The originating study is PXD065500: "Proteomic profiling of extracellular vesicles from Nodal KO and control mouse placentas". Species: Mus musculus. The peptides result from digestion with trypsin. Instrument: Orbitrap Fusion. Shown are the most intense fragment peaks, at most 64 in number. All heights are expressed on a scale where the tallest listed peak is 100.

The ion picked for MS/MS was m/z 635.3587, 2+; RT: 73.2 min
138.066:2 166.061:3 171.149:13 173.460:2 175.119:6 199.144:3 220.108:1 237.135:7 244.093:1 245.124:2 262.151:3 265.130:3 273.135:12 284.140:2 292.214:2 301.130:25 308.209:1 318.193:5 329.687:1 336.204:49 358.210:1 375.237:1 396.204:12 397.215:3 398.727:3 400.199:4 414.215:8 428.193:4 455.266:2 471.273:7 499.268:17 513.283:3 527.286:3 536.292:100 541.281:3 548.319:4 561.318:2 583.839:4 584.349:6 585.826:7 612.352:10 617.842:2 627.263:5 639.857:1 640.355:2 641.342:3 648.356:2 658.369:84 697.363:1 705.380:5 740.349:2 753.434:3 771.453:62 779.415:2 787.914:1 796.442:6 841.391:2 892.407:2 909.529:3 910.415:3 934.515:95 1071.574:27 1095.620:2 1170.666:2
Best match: VVHYLPWISR (very high, 99%)
Mods: none | Monoisotopic mass: 1268.7030 Da | Residues whose order the peaks leave open: none
Explained peaks: 171.149 a2 | 175.119 y1 | 199.144 b2 | 237.135 int(VH) | 245.124 y2-17 | 262.151 y2 | 273.135 int(HY-28) | 284.140 int(PW) | 301.130 int(HY) | 308.209 a3 | 318.193 b3-18 | 329.687 y5^2 | 336.204 b3 | 358.210 y3-17 | 375.237 y3 | 400.199 int(VHY) | 414.215 int(HYL) | 471.273 a4 | 499.268 b4 | 513.283 int(VHYL) | 527.286 y8-18^2 | 536.292 y8^2 | 561.318 y4 | 584.349 a5 | 585.826 y9^2 | 612.352 b5 | 640.355 y5-18 | 641.342 y5-17 | 658.369 y5 | 753.434 y6-18 | 771.453 y6 | 934.515 y7 | 1071.574 y8